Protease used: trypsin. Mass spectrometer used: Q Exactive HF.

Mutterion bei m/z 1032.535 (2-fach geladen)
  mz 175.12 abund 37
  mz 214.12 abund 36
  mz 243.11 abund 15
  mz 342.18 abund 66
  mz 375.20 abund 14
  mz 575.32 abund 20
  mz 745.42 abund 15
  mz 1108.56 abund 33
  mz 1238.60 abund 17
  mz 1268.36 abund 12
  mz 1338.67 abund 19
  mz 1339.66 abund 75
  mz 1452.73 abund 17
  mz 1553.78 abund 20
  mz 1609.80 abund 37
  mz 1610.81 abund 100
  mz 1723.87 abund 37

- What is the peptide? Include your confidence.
  VNQIGTLTETFDAVSLAQ(+0.98)R
Reliability: firm, 98%
Next best: none

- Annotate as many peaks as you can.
  175.12 (y1), 214.12 (b2), 243.11 (int(NQ)), 342.18 (b3), 375.20 (y3), 575.32 (y5), 745.42 (y7), 1108.56 (y10), 1338.67 (y12), 1609.80 (y15)